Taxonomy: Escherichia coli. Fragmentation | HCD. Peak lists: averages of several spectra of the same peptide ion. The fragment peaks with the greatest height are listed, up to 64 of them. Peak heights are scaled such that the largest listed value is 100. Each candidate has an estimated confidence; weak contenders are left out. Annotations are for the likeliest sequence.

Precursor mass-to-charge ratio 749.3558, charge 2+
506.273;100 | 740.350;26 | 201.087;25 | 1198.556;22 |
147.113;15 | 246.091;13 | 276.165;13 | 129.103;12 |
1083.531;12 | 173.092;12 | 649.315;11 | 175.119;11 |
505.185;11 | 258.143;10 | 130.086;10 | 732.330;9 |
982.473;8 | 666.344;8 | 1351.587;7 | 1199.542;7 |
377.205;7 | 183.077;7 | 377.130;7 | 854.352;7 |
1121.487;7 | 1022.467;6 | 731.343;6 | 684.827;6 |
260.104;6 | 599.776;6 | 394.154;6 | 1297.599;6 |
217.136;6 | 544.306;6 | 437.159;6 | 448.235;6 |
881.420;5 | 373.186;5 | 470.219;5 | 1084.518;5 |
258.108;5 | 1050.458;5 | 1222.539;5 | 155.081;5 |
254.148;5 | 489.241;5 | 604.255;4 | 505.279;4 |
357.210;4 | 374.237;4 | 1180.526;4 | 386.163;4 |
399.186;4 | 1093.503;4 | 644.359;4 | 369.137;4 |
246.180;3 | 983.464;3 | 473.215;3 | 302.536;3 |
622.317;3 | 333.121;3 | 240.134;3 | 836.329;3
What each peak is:
* 147.113 = y1 +K
* 276.165 = y2 +E
* 377.205 = y3 +T
* 448.235 = y4 +A
* 644.359 = y6 +PV
* 1198.556 = y11
* 599.776 = y11²⁺
* 1297.599 = y12 +V
* 649.315 = y12²⁺
* 684.827 = y13²⁺ +A
* 201.087 = b2 +EA
* 437.159 = b4 +VD[Cation:Na]
* 854.352 = b8
* 1050.458 = b10 +PV
* 1121.487 = b11 +A
* 1222.539 = b12 +T
* 1351.587 = b13 +E
* 129.103 = y1-H2O
* 130.086 = y1-NH3
* 258.143 = y2-H2O
* 1180.526 = y11-H2O
* 183.077 = b2-H2O
* 836.329 = b8-H2O
* 173.092 = a2
* 1022.467 = a10
* 1093.503 = a11
* 740.350 = prec-H2O²⁺
* 1199.542 = y11 isotope
Candidates, best first:
  EAVDTTSQPVATEK with a sodium ion in place of a proton (+21.982 Da) (unlocalised)	99%
Protein: Protein HemX (hemX, P09127)
Residues: 16-29
Taxon: Escherichia coli